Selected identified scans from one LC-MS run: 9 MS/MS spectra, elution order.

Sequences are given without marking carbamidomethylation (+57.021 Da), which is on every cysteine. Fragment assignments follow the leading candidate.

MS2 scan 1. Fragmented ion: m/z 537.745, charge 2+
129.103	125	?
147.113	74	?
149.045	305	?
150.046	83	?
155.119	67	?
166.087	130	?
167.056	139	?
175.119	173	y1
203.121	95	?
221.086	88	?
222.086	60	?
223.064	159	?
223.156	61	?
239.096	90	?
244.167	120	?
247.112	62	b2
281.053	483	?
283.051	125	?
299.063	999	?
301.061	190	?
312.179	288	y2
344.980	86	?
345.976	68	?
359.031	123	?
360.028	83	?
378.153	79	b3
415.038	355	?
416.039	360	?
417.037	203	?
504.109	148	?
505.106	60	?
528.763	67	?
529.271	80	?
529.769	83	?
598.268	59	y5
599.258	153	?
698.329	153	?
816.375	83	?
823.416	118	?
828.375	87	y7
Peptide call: VM(+15.99)MVNGDHR
Probability correct: 90%
Next best: -
Chemical formula: C42H71N15O14S2

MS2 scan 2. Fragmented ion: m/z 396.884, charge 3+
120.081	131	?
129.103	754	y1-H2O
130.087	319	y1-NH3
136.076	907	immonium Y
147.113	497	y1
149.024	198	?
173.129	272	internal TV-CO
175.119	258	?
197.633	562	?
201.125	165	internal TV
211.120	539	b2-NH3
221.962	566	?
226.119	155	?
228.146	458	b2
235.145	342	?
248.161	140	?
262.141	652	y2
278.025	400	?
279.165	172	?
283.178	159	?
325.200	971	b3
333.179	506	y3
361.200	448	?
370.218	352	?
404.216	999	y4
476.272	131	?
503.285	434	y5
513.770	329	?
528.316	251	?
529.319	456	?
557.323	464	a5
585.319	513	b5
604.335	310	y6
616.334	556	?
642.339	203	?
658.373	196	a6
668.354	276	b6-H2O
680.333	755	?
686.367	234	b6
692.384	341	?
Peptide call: ARPPYTVAADK
Probability correct: 99%
Next best: -
Chemical formula: C53H85N15O16

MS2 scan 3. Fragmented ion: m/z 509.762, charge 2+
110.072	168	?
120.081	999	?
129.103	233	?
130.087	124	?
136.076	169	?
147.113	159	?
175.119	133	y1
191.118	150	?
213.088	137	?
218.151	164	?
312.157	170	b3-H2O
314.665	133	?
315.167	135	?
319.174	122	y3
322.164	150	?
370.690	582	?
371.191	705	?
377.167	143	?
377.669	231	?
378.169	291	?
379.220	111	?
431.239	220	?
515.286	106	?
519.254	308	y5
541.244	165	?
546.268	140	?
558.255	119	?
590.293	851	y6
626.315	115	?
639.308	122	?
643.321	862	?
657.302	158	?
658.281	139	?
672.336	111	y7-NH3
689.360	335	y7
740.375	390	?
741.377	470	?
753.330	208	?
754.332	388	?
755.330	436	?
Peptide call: ESLVAAESGR
Probability correct: 99%
Next best: -
Chemical formula: C41H71N13O17

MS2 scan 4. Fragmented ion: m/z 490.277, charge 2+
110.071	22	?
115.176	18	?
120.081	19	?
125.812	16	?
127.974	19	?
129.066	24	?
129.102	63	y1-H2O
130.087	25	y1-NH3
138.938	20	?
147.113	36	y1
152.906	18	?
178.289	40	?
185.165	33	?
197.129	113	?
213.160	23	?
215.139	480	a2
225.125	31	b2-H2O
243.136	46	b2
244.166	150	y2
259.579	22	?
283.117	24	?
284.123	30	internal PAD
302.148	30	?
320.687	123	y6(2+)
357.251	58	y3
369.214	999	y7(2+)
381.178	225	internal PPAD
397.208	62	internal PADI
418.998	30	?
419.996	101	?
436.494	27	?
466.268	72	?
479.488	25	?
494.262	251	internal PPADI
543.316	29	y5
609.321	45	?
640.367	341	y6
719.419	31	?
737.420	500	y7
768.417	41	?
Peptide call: EIPPADIPK
Probability correct: 99%
Next best: -
Chemical formula: C45H74N10O14

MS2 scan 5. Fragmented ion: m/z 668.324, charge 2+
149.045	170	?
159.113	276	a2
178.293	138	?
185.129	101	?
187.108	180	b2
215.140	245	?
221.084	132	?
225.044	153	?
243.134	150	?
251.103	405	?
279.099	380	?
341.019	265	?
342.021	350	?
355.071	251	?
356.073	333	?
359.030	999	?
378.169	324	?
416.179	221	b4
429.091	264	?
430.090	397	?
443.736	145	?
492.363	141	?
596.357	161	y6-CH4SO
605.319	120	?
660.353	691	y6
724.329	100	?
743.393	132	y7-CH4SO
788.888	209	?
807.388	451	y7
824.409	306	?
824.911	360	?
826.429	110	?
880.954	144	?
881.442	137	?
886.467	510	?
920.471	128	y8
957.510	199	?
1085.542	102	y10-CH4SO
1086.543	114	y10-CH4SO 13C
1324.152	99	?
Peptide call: SVNDIM(+15.99)PM(+15.99)IGAR
Probability correct: 90%
Next best: -
Chemical formula: C54H94N16O19S2

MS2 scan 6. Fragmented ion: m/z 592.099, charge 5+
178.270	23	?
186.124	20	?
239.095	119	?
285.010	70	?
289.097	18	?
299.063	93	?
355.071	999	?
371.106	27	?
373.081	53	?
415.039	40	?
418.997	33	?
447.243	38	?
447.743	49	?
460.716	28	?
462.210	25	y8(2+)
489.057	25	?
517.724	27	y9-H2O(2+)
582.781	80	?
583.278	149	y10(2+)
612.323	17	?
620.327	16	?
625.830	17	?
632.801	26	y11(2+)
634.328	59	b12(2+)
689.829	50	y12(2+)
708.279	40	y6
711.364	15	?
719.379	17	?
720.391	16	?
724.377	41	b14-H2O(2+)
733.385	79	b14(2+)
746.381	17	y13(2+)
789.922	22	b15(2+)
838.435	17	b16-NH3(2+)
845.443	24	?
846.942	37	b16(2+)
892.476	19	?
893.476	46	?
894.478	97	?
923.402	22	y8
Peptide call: GRLPNNSSRPSTPTINVLESKDTDSDR
Probability correct: 90%
Next best: -
Chemical formula: C120H202N40O47

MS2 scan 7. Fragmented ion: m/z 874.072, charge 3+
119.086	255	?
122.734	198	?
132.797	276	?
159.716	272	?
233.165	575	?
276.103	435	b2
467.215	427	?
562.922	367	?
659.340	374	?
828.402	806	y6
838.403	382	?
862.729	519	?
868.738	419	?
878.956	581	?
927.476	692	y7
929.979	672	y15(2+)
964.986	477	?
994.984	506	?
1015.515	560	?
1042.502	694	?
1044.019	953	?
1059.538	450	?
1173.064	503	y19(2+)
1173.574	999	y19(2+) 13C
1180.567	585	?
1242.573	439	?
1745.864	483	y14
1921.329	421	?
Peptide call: M(+15.99)QNNEELPTYEEAKVQSQYFR
Probability correct: 90%
Next best: -
Chemical formula: C113H170N30O40S

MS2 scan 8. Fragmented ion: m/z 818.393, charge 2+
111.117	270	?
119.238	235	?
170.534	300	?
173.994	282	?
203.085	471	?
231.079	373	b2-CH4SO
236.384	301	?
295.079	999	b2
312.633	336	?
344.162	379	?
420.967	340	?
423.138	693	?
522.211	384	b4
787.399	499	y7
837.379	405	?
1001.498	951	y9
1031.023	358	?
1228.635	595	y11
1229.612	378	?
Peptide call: M(+15.99)M(+15.99)LNIDVSATAFYK
Probability correct: 90%
Next best: -
Chemical formula: C72H114N16O23S2

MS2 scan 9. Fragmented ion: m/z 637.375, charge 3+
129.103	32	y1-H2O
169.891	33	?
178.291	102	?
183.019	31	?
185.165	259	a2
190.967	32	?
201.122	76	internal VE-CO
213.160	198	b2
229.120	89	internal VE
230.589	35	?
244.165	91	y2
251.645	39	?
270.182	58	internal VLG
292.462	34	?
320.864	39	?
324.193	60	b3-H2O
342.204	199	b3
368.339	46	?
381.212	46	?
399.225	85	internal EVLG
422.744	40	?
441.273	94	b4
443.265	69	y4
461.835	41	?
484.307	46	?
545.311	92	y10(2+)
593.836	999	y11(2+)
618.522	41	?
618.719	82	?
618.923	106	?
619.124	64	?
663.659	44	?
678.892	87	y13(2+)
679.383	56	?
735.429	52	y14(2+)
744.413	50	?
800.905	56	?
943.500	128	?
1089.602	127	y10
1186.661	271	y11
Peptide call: IVEVLGIPPAHILDQAPK
Probability correct: 90%
Next best: -
Chemical formula: C89H148N22O24

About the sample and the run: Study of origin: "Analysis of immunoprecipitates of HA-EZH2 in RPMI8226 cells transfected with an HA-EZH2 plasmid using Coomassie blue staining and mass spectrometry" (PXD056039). The material is from Homo sapiens. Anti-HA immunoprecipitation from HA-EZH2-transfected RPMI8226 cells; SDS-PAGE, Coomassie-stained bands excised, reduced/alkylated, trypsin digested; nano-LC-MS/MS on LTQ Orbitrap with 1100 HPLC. The sample: strain: RPMI8226; material: myeloma cell line immunoprecipitate; genotype: transfected with HA-EZH2 plasmid; treatment: anti-HA immunoprecipitation (bait HA-EZH2); extract: anti-HA immunoprecipitate, SDS-PAGE gel band, trypsin digest. The protease here was trypsin. Measured on LTQ Orbitrap (HCD).